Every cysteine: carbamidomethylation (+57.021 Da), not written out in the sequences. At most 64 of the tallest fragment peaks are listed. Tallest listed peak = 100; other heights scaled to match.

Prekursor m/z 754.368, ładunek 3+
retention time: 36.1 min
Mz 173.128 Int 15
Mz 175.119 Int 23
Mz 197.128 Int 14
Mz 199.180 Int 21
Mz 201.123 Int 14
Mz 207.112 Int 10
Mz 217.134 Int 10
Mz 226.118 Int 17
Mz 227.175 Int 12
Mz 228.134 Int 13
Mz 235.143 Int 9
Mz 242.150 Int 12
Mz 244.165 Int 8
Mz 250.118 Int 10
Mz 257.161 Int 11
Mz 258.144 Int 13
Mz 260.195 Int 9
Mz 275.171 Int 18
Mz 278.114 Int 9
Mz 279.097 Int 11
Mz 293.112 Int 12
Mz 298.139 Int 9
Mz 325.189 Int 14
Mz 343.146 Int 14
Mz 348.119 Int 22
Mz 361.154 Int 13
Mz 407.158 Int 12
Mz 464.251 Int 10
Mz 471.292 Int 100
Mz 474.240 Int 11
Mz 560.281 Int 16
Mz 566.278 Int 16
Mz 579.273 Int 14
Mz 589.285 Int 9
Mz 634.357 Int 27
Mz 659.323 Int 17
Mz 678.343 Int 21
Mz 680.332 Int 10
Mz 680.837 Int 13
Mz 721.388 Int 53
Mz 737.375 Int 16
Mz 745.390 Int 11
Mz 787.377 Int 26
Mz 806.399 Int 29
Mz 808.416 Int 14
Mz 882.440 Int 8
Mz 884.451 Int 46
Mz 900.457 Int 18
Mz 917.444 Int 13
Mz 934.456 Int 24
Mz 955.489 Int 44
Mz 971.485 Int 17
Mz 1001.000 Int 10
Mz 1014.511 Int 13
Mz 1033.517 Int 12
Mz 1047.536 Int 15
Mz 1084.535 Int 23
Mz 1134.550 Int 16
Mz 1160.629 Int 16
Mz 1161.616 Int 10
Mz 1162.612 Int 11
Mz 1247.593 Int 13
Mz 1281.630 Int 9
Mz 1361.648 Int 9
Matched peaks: 275.171 y2, 471.292 y4, 634.357 y5, 721.388 y6, 884.451 y7, 955.489 y8, 1084.535 y9, 1247.593 y10, 1361.648 y11, 201.123 b2, 361.154 b3, 474.240 b4, 659.323 b6, 787.377 b7, 900.457 b8, 1014.511 b9, 257.161 y2-H2O, 258.144 y2-NH3, 343.146 b3-H2O, 173.128 a2, 197.128 internal-PV, 228.134 internal-IN, 242.150 internal-QI, 250.118 internal-NY-CO, 278.114 internal-NY, 293.112 internal-YE, 325.189 internal-PVQ, 407.158 internal-NYE
Assignment: LSCLGQQINYEAYSYPVQK
ID confidence: 0.99
Elemental formula: C101H153N25O32S; Share of listed intensity explained: 54%; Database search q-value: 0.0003; Measured neutral mass: 2260.082 Da

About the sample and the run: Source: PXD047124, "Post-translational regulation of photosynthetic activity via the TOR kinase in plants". Organism(s): Nicotiana benthamiana. Conditions of this sample: material: leaf; treatment: biotin labelling; time: 2 h; extract: streptavidin enrichment of biotinylated proteins. Peptides were generated by digestion with trypsin. Mass spectrometer Q Exactive, fragmentation HCD.